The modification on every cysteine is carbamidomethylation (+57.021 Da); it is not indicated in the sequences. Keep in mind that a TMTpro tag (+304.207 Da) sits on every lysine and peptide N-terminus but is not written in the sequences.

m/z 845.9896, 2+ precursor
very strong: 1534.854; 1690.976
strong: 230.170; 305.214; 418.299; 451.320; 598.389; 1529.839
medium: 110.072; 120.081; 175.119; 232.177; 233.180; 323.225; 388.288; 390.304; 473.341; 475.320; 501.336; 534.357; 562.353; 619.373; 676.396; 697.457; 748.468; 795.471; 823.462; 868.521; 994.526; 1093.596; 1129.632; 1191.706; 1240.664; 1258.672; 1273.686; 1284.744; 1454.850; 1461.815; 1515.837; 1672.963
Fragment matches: 451.32 y1, 598.39 y2, 697.46 y3, 868.52 y5, 1129.63 y8, 1273.69 y10, 418.30 b1, 475.32 b2, 562.35 b3, 619.37 b4, 676.40 b5, 823.46 b6, 994.53 b8, 1093.60 b9, 1240.66 b10, 390.30 a1, 534.36 a3, 795.47 a6, 1690.98 precursor, 120.08 F immonium, 305.21 whole tag
Best match: IGSGGFGNVFK (very high)
Mods: only the fixed ones
Error: -3.1 ppm
Cleavages seen: 9 of 10
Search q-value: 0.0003
Taxon: Python bivittatus
Precursor neutral mass: 1689.965 Da
Stretches of unproven order: G7-N8

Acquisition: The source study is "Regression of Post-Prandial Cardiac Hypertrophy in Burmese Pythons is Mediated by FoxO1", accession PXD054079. Sample: Python bivittatus. Conditions of this sample: material: heart ventricle tissue; mixed: pooled feeding timepoints (TMT multiplex). Peptides were generated by digestion with trypsin. Instrument for these spectra: Q Exactive HF-X. Fragment m/z values are singly charged equivalents where a charge could be assigned, and as recorded otherwise.